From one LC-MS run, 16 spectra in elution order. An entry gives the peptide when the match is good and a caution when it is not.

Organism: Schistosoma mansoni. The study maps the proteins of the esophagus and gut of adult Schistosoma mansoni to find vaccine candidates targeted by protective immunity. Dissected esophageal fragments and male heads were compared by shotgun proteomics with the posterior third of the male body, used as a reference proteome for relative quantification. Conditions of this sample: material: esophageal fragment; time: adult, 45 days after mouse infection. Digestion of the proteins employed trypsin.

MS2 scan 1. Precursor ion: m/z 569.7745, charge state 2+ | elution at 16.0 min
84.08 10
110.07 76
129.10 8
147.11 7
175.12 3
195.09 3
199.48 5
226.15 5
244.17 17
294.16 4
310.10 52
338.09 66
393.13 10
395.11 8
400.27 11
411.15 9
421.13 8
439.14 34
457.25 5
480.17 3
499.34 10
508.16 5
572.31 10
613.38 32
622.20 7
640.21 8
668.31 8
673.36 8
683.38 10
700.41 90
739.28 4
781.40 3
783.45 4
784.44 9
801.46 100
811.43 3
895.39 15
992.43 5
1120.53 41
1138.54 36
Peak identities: y1 +K at 147.11, y2 +P at 244.17, y3 +R at 400.27, y4 +V at 499.34, y5 +N at 613.38, y6 +S at 700.41, y7 +T at 801.46, b3 +C(+39.99)GH at 338.09, b4 +T at 439.14, b6 +SN at 640.21, b7 +V at 739.28, b8 +R at 895.39, b9 +P at 992.43, y1-H2O at 129.10, y2-H2O at 226.15, y6-NH3 at 683.38, y7-H2O at 783.45, y7-NH3 at 784.44, b4-H2O at 421.13, b5-H2O at 508.16, b6-H2O at 622.20, a3 at 310.10, a4 at 411.15, precursor at 1138.54, int GH at 195.09, int SNVR at 457.25, Imm-K-NH3 at 84.08, Imm-H at 110.07
Best match: C(+39.99)GHTSNVRPK (likely)
Measured neutral mass: 1137.534 Da

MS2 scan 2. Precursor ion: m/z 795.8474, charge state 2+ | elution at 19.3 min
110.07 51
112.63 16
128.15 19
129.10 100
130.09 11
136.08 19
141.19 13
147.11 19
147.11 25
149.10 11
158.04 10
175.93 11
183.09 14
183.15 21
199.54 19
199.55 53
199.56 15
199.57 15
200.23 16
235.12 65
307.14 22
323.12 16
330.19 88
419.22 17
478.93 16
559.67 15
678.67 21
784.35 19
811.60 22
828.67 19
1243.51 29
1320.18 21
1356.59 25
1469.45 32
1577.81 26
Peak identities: y1 +K at 147.11, y4 +GNT at 419.22, y7 +N(+0.98)SY at 784.35, y11 at 1243.51, y12 +I at 1356.59, b2 +HP at 235.12, y1-H2O at 129.10, y1-NH3 at 130.09, b3-H2O at 330.19, Imm-H at 110.07, Imm-Y at 136.08
Best match: HPIGNC(+57.02)QN(+0.98)SYGNTK (likely); alternatively HPIGN(+0.98)C(+57.02)QNSYGNTK (long shot)
Too few site-determining ions to place the modification firmly.
Measured neutral mass: 1589.680 Da

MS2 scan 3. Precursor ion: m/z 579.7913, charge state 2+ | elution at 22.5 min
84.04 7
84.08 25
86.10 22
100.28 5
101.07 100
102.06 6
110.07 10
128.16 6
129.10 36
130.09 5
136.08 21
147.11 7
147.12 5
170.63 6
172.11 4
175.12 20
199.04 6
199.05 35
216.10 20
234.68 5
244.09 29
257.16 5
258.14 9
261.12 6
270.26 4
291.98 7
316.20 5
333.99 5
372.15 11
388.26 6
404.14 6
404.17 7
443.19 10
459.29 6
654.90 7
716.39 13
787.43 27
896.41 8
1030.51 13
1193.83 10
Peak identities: y1 +K at 147.11, y3 +LQ at 388.26, y4 +A at 459.29, y6 +EQ at 716.39, y7 +A at 787.43, y9 +DQ at 1030.51, b2 +(+57.02)-AD at 244.09, b3 +Q at 372.15, b4 +A at 443.19, y1-H2O at 129.10, y1-NH3 at 130.09, y2-H2O at 257.16, y2-NH3 at 258.14, a1 at 101.07, a2 at 216.10, Imm-E-H2O at 84.04, Imm-K-NH3 at 84.08, Imm-L/I at 86.10, Imm-E at 102.06
Best match: (+57.02)-ADQAEQALQK (very likely)
Elemental formula: C47H79N15O19
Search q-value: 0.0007
Measured neutral mass: 1157.568 Da

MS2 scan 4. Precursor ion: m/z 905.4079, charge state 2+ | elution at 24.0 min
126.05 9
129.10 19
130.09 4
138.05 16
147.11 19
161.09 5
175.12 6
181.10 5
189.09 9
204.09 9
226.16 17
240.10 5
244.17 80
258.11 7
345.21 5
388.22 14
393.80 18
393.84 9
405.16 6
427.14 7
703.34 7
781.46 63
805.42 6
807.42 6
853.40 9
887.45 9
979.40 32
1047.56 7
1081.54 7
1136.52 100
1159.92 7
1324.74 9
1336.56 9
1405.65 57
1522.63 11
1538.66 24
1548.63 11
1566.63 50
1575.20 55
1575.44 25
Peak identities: y1 +K at 147.11, y2 +P at 244.17, y3 +T at 345.21, y7 at 853.40, y10 +PAD at 1136.52, y13 +PTA at 1405.65, y13²⁺ at 703.34, b2 +TS at 189.09, b4 +SE at 405.16, b15 at 1566.63, y1-H2O at 129.10, y1-NH3 at 130.09, y2-H2O at 226.16, b3-H2O at 258.11, b15-H2O at 1548.63, a2 at 161.09, a15 at 1538.66
Best match: TSSEPTAPADEQQTTPK + a sodium ion in place of a proton (+21.982 Da) (site open) (toss-up)
Measured neutral mass: 1808.801 Da

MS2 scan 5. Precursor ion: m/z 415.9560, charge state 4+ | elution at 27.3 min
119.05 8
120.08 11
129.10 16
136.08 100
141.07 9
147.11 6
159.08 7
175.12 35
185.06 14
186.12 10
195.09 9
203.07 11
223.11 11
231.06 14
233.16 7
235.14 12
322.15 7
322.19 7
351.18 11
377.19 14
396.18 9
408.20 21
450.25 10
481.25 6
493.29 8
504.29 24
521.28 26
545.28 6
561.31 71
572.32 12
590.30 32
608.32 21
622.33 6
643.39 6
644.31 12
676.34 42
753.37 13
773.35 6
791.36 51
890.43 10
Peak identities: y1 +R at 175.12, y5 at 504.29, y6 +G at 561.31, y7 +D at 676.34, y8 +D at 791.36, y8²⁺ at 396.18, y9 +V at 890.43, b3 +(+57.02)-GVH at 351.18, b4 +G at 408.20, b5 +L at 521.28, b6 +S at 608.32, y8-H2O at 773.35, b6-H2O at 590.30, b7-H2O at 753.37, a2 at 186.12, a5 at 493.29, int HG at 195.09, int DD-CO at 203.07, int DD at 231.06, Imm-Y at 136.08
Best match: (+57.02)-GVHGLSYVDDGSGGKR (toss-up); alternatively GVH(+57.02)GLSYVDDGSGGKR (long shot)
Too few site-determining ions to place the modification firmly.
Measured neutral mass: 1659.795 Da

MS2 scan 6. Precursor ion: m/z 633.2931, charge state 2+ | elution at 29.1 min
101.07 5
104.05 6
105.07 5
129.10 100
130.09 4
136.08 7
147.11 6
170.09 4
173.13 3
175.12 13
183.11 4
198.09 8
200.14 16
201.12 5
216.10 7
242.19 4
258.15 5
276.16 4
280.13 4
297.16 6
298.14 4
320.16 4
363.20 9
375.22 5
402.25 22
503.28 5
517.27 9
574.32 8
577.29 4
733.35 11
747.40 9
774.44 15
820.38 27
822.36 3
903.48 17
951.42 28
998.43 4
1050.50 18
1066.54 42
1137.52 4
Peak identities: y1 +R at 175.12, y3 +NL at 402.25, y4 +N(+0.98) at 517.27, y6 +SE at 733.35, y7 +S at 820.38, y8 +M at 951.42, y9 +V at 1050.50, y10 +S at 1137.52, b2 +QS at 216.10, b2-H2O at 198.09, b3-H2O at 297.16, b3-NH3 at 298.14, a1 at 101.07, Imm-M at 104.05
Best match: QSVMSSEN(+0.98)NLR (near certain)
Elemental formula: C49H84N16O21S
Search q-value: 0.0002
Measured neutral mass: 1264.572 Da

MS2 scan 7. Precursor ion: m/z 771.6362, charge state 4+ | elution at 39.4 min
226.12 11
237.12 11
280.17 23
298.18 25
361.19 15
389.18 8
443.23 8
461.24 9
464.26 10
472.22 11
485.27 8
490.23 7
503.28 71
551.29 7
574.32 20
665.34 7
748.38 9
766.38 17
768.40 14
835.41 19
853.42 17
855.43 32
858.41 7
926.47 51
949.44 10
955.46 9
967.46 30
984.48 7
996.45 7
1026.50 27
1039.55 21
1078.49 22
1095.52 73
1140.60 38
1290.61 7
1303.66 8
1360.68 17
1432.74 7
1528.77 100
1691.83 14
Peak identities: y5 at 503.28, y6 +A at 574.32, y8 +GH at 768.40, y9 +S at 855.43, y10 +A at 926.47, y11 +I at 1039.55, y12 +T at 1140.60, y13 +Y at 1303.66, y14 +G at 1360.68, y16 +PA at 1528.77, y17 +Y at 1691.83, b5 at 464.26, b6 +S at 551.29, b7 +N at 665.34, b8 +T at 766.38, b9 +S at 853.42, b10 +N at 967.46, b11 +Q at 1095.52, y5-H2O at 485.27, b8-H2O at 748.38, b9-H2O at 835.41, b10-H2O at 949.44, b11-NH3 at 1078.49, int QP at 226.12, int PVT-H2O at 280.17, int PVT at 298.18, int YPAG at 389.18, int PVTY at 461.24, int PAGYT at 490.23
Best match: VGGIHSNTSNQPVTYPAGYTIASGHAPGTTK (likely)
Measured neutral mass: 3082.516 Da

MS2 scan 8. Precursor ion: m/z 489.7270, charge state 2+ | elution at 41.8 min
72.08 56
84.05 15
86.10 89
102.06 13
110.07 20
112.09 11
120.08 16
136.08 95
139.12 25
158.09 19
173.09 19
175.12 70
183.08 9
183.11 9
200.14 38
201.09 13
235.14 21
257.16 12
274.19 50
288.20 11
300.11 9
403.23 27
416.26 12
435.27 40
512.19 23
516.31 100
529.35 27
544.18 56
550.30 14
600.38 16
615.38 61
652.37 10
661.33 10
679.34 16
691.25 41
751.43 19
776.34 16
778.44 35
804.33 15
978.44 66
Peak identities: y1 +R at 175.12, y2 +L at 288.20, y3 +F at 435.27, y4 +D at 550.30, y5 +E at 679.34, b2 +C(+39.99)R at 300.11, b4 +ED at 544.18, b5 +F at 691.25, b6 +L at 804.33, y1-NH3 at 158.09, y5-H2O at 661.33, a6 at 776.34, precursor at 978.44, Imm-E-H2O at 84.05, Imm-L/I at 86.10, Imm-E at 102.06, Imm-R-NH3 at 112.09, Imm-F at 120.08
Best match: C(+39.99)REDFLR (likely)
Measured neutral mass: 977.439 Da

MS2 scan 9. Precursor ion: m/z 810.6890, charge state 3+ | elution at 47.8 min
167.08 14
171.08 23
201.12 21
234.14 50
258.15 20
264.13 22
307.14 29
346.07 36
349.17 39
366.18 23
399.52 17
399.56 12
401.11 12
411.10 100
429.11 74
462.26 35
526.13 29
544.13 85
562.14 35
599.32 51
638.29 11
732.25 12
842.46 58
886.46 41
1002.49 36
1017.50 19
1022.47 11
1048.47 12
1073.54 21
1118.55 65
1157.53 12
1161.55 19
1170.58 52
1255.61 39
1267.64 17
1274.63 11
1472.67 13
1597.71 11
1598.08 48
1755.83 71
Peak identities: y2 +SK at 234.14, y3 +D at 349.17, y4 +L at 462.26, y5 +H at 599.32, y8 +STV at 886.46, y9 +M at 1017.50, y10 +T at 1118.55, y11 +H at 1255.61, y16 at 1755.83, b3 +C(+39.99)DS at 346.07, b5 +TD at 562.14, b7 +LG at 732.25, b4-H2O at 429.11, b5-H2O at 544.13, int TV at 201.12, int HLD at 366.18
Best match: C(+39.99)DSTDLGVQTDHTMSTVHLDSK (likely)
Measured neutral mass: 2429.045 Da

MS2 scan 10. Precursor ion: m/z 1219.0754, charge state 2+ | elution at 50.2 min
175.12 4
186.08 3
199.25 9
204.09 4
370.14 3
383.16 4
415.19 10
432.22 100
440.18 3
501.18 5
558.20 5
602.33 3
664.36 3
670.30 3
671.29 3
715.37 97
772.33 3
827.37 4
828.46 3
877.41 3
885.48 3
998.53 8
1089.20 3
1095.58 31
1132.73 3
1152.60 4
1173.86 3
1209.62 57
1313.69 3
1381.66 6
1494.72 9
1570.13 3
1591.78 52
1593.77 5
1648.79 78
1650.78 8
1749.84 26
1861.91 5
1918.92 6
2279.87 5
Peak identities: y1 +R at 175.12, y4 +P(+15.99)GS at 432.22, y6 +GI at 602.33, y7 +P(+15.99) at 715.37, y8 +L at 828.46, y9 +G at 885.48, y10 +P(+15.99) at 998.53, y11 +P at 1095.58, y12 +G at 1152.60, y13 +G at 1209.62, y15 +GD at 1381.66, y16 +P(+15.99) at 1494.72, y17 +P at 1591.78, y18 +G at 1648.79, y19 +T at 1749.84, y4-NH3 at 415.19, b5-NH3 at 370.14, b6-NH3 at 501.18, b7-NH3 at 558.20, b8-H2O at 670.30, b8-NH3 at 671.29, b9-NH3 at 772.33, int PP(+15.99)GD at 383.16, int PP(+15.99)GDG at 440.18
Best match: GASGNMGLTGPP(+15.99)GDGGPP(+15.99)GLP(+15.99)GIP(+15.99)GSR (likely)
Measured neutral mass: 2436.136 Da

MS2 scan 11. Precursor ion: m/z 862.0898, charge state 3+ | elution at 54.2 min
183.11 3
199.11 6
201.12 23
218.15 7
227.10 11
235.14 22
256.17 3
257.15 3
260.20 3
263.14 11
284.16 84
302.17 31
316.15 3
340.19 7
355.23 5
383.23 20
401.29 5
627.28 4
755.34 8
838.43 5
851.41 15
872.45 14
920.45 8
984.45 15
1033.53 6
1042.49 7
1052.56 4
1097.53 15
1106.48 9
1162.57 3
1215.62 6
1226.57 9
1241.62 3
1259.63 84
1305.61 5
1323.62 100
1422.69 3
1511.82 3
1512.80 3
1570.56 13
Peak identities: y2 +LK at 260.20, y7 at 838.43, y9 +TI at 1052.56, y10 +Y at 1215.62, y13 +PAK at 1511.82, b2 +VY at 263.14, a2 at 235.14
Best match: VYVDTYESDPAKYTIASQEYLK with an M+1 precursor (very likely)
Elemental formula: C118H175N25O40
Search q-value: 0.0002
Protein match: phosphoglucomutase (alpha-D-glucose-1,6-bisphosphate-dependent) (A0A5K4FE41)
Organism: Schistosoma mansoni
Measured neutral mass: 2583.248 Da (M+1 peak)

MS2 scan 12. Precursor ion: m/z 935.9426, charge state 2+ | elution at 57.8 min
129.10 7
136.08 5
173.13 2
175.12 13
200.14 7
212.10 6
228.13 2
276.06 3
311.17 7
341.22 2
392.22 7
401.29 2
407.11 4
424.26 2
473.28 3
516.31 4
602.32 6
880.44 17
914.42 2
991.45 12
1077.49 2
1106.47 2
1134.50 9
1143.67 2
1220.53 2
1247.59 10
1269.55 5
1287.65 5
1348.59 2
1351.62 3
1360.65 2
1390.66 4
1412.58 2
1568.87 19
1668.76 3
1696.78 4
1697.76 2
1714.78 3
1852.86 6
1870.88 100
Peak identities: y1 +R at 175.12, y4 +NLA at 473.28, y8 at 991.45, y9 +D at 1106.47, b2 +AK at 200.14, b8 at 880.44, b11 +EME at 1269.55, b15 at 1696.78, precursor at 1870.88
Best match: AKLESTLDEMEENLAR with a sodium ion in place of a proton (+21.982 Da) (unlocalised) (toss-up)
Measured neutral mass: 1869.871 Da

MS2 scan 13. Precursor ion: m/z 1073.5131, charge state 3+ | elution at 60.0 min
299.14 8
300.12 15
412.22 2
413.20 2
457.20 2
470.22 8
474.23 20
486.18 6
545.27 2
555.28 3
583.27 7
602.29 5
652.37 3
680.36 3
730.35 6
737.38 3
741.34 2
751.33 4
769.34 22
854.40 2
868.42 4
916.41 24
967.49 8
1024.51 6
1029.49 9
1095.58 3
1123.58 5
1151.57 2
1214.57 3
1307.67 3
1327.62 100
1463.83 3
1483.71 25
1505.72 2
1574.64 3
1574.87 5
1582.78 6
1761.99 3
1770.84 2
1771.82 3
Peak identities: y4 at 474.23, y5 +A at 545.27, y6 +G at 602.29, y7 +Q at 730.35, y9 +GE at 916.41, y10 +I at 1029.49, y12 +GQ at 1214.57, y13 +P(+15.99) at 1327.62, y15 +GV at 1483.71, y16 +V at 1582.78, y18 +GM at 1770.84, b3 +GEP(+15.99) at 300.12, b5 +GE at 486.18, b8 +P(+15.99)GI at 769.34, b16 at 1505.72, y4-NH3 at 457.20, b8-H2O at 751.33, a8 at 741.34, int P(+15.99)GQ at 299.14, int P(+15.99)GQI at 412.22, int EP(+15.99)GI at 413.20, int P(+15.99)GEIG at 470.22, int P(+15.99)GEP(+15.99)GI at 583.27
Best match: GEP(+15.99)GEP(+15.99)GIP(+15.99)GEIGPIGMVGVP(+15.99)GQIGEQGAP(+15.99)GER (long shot); alternatively GEP(+15.99)GEP(+15.99)GIPGEIGP(+15.99)IGMVGVP(+15.99)GQIGEQGAP(+15.99)GER (long shot)
Too few site-determining ions to place the modification firmly.
Measured neutral mass: 3217.517 Da

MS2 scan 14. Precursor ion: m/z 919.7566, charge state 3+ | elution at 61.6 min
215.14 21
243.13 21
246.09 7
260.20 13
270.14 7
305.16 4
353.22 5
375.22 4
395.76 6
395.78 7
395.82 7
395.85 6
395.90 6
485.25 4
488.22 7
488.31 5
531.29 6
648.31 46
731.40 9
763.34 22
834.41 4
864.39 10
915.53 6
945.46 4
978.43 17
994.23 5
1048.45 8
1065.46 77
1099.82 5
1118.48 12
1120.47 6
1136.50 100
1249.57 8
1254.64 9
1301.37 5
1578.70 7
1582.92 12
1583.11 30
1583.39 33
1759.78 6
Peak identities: y3 +YFR at 485.25, y4 +Y at 648.31, y5 +D at 763.34, y6 +T at 864.39, y7 +N at 978.43, y8 +S at 1065.46, y9 +A at 1136.50, y10 +L at 1249.57, b2 +LE at 243.13, b4 +MN at 488.22, y2-NH3 at 305.16, a2 at 215.14, int MN at 246.09
Best match: LEMNITDKETMNSLASNTDYYFR with an M+1 precursor (very likely)
Elemental formula: C118H182N30O42S2
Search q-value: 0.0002
Protein match: Titin (A0A5K4F423)
Organism: Schistosoma mansoni
Measured neutral mass: 2756.248 Da (M+1 peak)

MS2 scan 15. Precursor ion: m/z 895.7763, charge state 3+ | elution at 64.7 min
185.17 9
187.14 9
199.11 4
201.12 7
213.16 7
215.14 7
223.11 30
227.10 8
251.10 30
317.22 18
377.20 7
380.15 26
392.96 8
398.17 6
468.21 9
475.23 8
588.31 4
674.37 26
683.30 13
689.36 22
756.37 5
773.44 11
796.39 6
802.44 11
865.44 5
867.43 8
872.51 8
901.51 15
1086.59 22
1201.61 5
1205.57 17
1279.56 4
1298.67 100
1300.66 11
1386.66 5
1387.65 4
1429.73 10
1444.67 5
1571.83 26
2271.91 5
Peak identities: y3 +GIK at 317.22, y4 +C(+47.98) at 468.21, y6 +SQ at 683.30, y7 +L at 796.39, y8 +A at 867.43, b2 +VL at 213.16, b8 at 865.44, b12 at 1205.57, b13-H2O at 1300.66, a2 at 185.17
Best match: VLTVEDHAPEGGIGDAVSAALSQC(+47.98)GIK (toss-up)
Measured neutral mass: 2684.307 Da

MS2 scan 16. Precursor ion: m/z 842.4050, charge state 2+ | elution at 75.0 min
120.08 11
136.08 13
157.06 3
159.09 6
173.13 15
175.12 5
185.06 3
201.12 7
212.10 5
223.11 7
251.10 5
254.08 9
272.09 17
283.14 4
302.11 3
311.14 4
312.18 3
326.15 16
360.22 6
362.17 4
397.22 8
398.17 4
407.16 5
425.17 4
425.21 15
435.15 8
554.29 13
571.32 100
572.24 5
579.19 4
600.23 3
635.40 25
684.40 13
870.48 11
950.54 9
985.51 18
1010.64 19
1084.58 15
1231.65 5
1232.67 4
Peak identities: y3 +NVK at 360.22, y5 +PN at 571.32, y6 +I at 684.40, y7 +W at 870.48, y8 +D at 985.51, y9 +V at 1084.58, y10 +F at 1231.65, b5 at 600.23, y5-NH3 at 554.29, b2-H2O at 185.06, b3-H2O at 272.09, b4-H2O at 435.15, a5 at 572.24, int PN at 212.10, int SY-CO at 223.11, int SY at 251.10, int YF-CO at 283.14, int DW at 302.11, int YF at 311.14, int PNN at 326.15, int FVD at 362.17, int SYF at 398.17, int PNNV at 425.21, Imm-F at 120.08, Imm-Y at 136.08, Imm-W at 159.09
Best match: N(+0.98)SSYFVDWIPNNVK (near certain)
Elemental formula: C78H110N18O24
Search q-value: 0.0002
Protein match: Tubulin beta chain (A0A3Q0KDZ1)
Organism: Schistosoma mansoni
Measured neutral mass: 1682.795 Da